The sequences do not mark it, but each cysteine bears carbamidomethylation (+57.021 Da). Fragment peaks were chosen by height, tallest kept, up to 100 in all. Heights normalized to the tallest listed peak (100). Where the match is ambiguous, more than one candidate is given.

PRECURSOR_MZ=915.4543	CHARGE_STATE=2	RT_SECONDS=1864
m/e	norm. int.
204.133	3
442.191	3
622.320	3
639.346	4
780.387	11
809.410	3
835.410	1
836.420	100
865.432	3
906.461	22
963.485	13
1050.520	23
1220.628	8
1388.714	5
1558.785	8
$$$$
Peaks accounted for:
- y2 +GK, 204.13
- y7, 639.35
- y9 +P[Oxidation]G, 809.41
- y10 +P, 906.46
- y11 +G, 963.49
- y12 +S, 1050.52
- y14 +GI, 1220.63
- y19++, 836.42
- b9, 780.39
- y7-NH3, 622.32
Best hit: TGPP[Oxidation]GPSGISGPP[Oxidation]GPP[Oxidation]GPAGK (15%); TGP[Oxidation]PGPSGISGPP[Oxidation]GPP[Oxidation]GPAGK (15%); something else (70%)
Neutral mass: 1828.894 Da

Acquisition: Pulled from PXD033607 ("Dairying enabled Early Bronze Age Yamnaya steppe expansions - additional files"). Species of origin: Homo sapiens. Ancient human dental calculus from archaeological individuals of the Eurasian steppe was analysed by shotgun proteomics to detect dietary proteins, especially milk proteins, as evidence of dairying. This deposit adds raw data for several individuals plus the extraction blanks processed alongside them. The digest was prepared with trypsin. The instrument in this experiment was Q Exactive HF.